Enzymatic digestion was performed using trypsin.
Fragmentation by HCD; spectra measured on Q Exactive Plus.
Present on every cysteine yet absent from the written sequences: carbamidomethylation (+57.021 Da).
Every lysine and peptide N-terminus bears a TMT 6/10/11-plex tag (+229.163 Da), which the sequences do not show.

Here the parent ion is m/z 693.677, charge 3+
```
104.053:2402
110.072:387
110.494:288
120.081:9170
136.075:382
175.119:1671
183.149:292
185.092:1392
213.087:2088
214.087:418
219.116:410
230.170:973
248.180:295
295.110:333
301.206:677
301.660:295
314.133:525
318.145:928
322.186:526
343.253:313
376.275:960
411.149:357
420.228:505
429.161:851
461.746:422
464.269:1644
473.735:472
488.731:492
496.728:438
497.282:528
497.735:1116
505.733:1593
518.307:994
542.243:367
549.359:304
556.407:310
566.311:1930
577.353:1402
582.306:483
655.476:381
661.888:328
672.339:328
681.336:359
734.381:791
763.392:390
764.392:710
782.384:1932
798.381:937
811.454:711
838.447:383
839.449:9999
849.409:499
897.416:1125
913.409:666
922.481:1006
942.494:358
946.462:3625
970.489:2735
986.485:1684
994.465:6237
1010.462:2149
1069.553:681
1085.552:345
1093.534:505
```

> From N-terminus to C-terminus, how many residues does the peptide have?
15 amino acid residues.

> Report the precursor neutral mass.
2078.009 Da, obtained as 3 × (m/z − 1.00728).

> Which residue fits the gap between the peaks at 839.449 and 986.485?
A difference of 147.036 is observed; it matches methionine (M) with oxidation, residue mass 147.035.

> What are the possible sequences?
1) AYIDFM(+15.99)VPDTDLMFR | 99%

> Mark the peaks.
175.119 is y1, 322.186 is y2, 566.311 is y4, 681.336 is y5, 782.384 is y6, 897.416 is y7, 994.465 is y8, 497.735 is y8++, 1093.534 is y9, 301.206 is b1, 464.269 is b2, 577.353 is b3, 839.449 is b5, 986.485 is b6, 1085.552 is b7, 488.731 is y8-H2O++, 922.481 is b6-CH4SO, 549.359 is a3, 811.454 is a5, 672.339 is precursor-CH4SO+++, 185.092 is int PD-CO, 213.087 is int PD, 295.110 is int FM(+15.99), 314.133 is int PDT, 429.161 is int PDTD, 542.243 is int PDTDL, 104.053 is imm. M, 120.081 is imm. F, 136.075 is imm. Y, 230.170 is cleaved tag

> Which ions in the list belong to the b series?
b1, b2, b3, b5, b6 and b7.

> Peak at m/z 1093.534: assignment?
The signal at m/z 1093.534 corresponds to y9, namely the last 9 residues (VPDTDLMFR), charge 1+.

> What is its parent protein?
Outer membrane homotrimeric porin (DQK91_00960, A0A6P1ZL49), residues 114 to 128.

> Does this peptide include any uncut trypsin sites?
None present.